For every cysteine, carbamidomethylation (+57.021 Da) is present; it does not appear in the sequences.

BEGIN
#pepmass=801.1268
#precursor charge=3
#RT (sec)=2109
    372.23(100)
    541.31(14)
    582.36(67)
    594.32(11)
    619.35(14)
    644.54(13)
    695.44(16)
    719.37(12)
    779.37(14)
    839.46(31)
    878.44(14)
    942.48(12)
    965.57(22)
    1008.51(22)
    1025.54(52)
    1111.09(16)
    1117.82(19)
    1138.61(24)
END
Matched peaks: 582.36: y6, 695.44: y7, 965.57: y10, 839.46: b8, 1025.54: b9, 1138.61: b10, 594.32: b6-H2O, 1008.51: b9-NH3
Assignment: TPTQIALNWLVAQGNVIPIPGAK
Match confidence: strong
Close rivals: -
Modified residues: none; Theoretical neutral mass: 2400.3529 Da; Mass error: +2.4 ppm; Explained intensity: 52%; Backbone bonds with an ion: 6 of 22; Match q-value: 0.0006; Measured neutral mass: 2400.359 Da

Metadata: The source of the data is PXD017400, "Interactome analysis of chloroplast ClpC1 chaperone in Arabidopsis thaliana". The sample originates from Arabidopsis thaliana. The sample: material: rosette leaf, StrepTactin affinity eluate. Enzyme used for proteolysis: trypsin. The mass spectrometer was Q Exactive.